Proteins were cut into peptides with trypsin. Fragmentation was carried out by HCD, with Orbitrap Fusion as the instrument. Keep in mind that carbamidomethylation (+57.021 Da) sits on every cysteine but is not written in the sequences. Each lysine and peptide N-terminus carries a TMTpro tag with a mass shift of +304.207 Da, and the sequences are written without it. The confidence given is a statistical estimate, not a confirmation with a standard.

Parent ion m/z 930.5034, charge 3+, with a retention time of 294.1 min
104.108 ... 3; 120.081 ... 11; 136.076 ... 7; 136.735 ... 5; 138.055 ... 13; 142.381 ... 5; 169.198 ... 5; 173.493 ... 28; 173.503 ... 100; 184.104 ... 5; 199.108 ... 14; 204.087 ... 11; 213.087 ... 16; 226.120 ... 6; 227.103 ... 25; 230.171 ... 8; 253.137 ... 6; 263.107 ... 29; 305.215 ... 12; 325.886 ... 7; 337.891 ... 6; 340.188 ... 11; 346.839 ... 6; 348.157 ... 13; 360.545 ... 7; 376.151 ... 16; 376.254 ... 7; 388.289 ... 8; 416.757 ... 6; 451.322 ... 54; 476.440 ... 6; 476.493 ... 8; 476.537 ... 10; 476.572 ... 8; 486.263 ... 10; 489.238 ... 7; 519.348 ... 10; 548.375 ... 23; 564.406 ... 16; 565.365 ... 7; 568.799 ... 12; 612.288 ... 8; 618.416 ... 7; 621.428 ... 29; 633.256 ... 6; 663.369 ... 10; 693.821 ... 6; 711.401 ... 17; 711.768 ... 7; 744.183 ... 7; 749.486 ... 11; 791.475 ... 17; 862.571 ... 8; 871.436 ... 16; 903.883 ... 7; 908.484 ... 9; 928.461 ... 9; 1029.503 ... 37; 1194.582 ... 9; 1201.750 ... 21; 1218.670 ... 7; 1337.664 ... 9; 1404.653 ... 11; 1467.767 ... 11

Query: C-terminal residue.
K = lysine.

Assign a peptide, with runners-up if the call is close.
ASTFCGTPDYIAPEILQGLK
Probability correct: 99%

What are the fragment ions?
  451.32 y1
  564.41 y2
  621.43 y3
  749.49 y4
  862.57 y5
  1201.75 y8
  376.25 b1
  711.40 b4
  871.44 b5
  928.46 b6
  1029.50 b7
  1404.65 b10
  340.19 int(PEI)
  376.15 int(PDY)
  489.24 int(PDYI)
  120.08 immonium F
  136.08 immonium Y
  305.22 cleaved tag